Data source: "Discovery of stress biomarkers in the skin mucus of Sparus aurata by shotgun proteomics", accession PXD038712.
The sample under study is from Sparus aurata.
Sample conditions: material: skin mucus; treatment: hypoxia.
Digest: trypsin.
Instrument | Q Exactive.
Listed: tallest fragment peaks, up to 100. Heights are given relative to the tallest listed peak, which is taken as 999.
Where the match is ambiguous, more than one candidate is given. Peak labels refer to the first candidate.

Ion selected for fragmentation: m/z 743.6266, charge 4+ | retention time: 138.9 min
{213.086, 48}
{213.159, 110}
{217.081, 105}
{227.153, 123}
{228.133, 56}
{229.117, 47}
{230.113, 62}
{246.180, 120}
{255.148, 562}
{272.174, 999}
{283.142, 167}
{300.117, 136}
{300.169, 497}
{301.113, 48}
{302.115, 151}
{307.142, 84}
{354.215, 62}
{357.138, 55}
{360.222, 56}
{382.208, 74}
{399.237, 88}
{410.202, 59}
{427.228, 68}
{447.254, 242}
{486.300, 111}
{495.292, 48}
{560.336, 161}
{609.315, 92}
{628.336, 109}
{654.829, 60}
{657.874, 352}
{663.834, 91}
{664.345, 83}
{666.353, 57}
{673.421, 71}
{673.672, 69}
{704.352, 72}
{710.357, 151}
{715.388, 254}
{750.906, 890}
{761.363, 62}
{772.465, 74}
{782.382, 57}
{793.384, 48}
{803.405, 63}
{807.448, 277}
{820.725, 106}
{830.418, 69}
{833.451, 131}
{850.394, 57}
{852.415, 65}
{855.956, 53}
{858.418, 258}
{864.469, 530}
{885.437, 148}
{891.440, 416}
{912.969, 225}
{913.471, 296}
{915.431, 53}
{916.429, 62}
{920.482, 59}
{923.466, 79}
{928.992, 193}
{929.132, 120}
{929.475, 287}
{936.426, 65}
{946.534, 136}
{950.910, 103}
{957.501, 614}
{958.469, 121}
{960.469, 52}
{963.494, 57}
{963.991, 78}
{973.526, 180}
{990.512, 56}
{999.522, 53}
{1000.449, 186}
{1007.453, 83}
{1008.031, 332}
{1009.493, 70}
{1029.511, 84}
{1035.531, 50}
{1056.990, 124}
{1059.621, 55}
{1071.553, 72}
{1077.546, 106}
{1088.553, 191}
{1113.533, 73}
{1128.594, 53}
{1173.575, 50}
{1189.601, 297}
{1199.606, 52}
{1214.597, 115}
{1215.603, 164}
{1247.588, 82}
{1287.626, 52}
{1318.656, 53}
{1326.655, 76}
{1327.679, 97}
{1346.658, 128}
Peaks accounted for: 246.180 is y2; 360.222 is y3; 447.254 is y4; 560.336 is y5; 673.421 is y6; 973.526 is y9; 1088.553 is y10; 1189.601 is y11; 1326.655 is y12; 663.834 is y12²⁺; 710.357 is y19³⁺; 782.382 is y21³⁺; 820.725 is y22³⁺; 858.418 is y23³⁺; 891.440 is y24³⁺; 929.132 is y25³⁺; 300.169 is b2; 399.237 is b3; 1215.603 is b10; 654.829 is y12-H2O²⁺; 1113.533 is y20-H2O²⁺; 272.174 is a2; 301.113 is GNE internal; 929.475 is y25³⁺ isotope
Likeliest peptide: WLVLDTDTRDLVSMHTDGNEIISNVK, probability 0.99
Modifications: none | Molecular formula: C128H207N35O44S | Theoretical neutral mass: 2970.4757 Da | Precursor mass error: +0.5 ppm | From protein: EMAP like 2 (EML2, A0A671WED7) | Measured neutral mass: 2970.477 Da | Order not fixed by the main ion series: T6-D7, T8-D10, L11-M14, G18-E20, V25-K26